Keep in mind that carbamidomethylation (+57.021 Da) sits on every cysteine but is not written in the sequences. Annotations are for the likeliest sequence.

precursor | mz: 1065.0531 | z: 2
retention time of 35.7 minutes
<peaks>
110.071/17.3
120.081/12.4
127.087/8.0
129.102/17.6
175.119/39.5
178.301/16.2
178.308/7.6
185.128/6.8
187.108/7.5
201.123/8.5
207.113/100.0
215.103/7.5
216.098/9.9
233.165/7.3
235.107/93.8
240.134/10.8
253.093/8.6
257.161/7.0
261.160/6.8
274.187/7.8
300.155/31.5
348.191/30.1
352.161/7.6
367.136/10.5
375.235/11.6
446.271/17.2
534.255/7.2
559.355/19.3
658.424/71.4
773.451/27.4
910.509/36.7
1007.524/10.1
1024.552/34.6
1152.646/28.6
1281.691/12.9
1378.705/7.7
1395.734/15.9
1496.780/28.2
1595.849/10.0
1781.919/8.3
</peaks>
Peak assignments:
175.119	y1
274.187	y2
375.235	y3
446.271	y4
559.355	y5
658.424	y6
773.451	y7
910.509	y8
1024.552	y9
1152.646	y10
1281.691	y11
1395.734	y12
1496.780	y13
1595.849	y14
1781.919	y16
235.107	b2
348.191	b3
534.255	b5
257.161	y2-NH3
1007.524	y9-NH3
1378.705	y12-NH3
207.113	a2
185.128	internal IA
187.108	internal DV-CO
201.123	internal VT
215.103	internal DV
216.098	internal TN
233.165	internal FI-CO
253.093	internal HD
261.160	internal FI
300.155	internal IAD
352.161	internal HDV
367.136	internal NHD
110.071	Imm-H
120.081	Imm-F
Best match: SFIADVTNEKNHDVLATVR
Conf.: 0.99
Next best: none in contention
Modified residues: none
Elemental formula: C92H149N27O31
Error: +0.2 ppm
Source protein: Tyrosinase copper-binding domain-containing protein (O3P69_015327, A0AAW0T6A2)
Peptide ends: one end was not made by the enzyme

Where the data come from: Material from Scylla paramamosain was analysed. Proteins were proteolysed with trypsin. Instrument = Orbitrap Fusion Lumos; fragmentation = HCD.